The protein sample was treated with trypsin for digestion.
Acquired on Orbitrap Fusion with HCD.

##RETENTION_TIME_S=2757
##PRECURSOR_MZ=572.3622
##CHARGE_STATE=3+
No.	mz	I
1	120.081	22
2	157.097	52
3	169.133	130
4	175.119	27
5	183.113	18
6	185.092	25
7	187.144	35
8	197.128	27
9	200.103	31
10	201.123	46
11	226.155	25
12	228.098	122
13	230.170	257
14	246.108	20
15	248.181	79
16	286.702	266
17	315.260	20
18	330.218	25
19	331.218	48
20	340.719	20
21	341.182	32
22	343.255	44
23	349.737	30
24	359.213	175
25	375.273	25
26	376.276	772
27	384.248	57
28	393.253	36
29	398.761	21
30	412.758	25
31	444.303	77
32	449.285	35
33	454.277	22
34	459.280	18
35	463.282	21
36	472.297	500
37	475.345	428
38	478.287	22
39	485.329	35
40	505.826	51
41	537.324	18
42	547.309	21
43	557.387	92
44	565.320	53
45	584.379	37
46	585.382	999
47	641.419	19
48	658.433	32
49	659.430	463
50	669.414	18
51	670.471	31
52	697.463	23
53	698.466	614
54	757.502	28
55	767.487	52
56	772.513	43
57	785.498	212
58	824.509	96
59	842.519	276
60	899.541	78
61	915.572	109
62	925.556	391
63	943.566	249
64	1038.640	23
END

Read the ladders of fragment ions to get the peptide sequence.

With a charge of 3+, the precursor at m/z 572.3622 amounts to 1714.065 Da as a neutral molecule.

y ladder (C-terminus first), start = water + proton (19.018):
y1 376.276: +357.258 = K(+229.16)
y2 475.345: +99.069 = V
y4 659.430: +184.085 = a gap (could be P + S, in either order)
y5 772.513: +113.083 = L/I
Last y ion to MH+: 942.56 = a gap, not read here

b series from the N-terminal end, starting value H+ (1.007):
b1 359.213: +358.206 = E with the terminal +229.16
b2 472.297: +113.084 = L/I
b3 585.382: +113.085 = L/I
b4 698.466: +113.084 = L/I
b5 785.498: +87.032 = S
b6 842.519: +57.021 = G
b7 943.566: +101.047 = T

The steps fix (tmt)-ELLLSGTL[184.085 Da]VK(tmt), where a mass stands for residues that they leave open. Any L could be I.

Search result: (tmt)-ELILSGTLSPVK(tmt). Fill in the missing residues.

Gap 184.085 -> SP (184.085)
Calculated mass 1714.065 Da; observed 1714.065 Da.

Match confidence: confident, 99%
Assigned peaks:
* 157.097 = int SP-CO
* 169.133 = int PV-CO
* 183.113 = int LS-H2O
* 185.092 = int SP
* 197.128 = int PV
* 201.123 = int LS
* 228.098 = int SGT-H2O
* 230.170 = intact tag
* 246.108 = int SGT
* 286.702 = y3++
* 330.218 = y4++
* 331.218 = a1
* 359.213 = b1
* 376.276 = y1
* 444.303 = a2
* 472.297 = b2
* 475.345 = y2
* 557.387 = a3
* 585.382 = b3
* 641.419 = y4-H2O
* 659.430 = y4
* 670.471 = a4
* 698.466 = b4
* 757.502 = a5
* 767.487 = b5-H2O
* 772.513 = y5
* 785.498 = b5
* 824.509 = b6-H2O
* 842.519 = b6
* 915.572 = a7
* 925.556 = b7-H2O
* 943.566 = b7
* 1038.640 = b8-H2O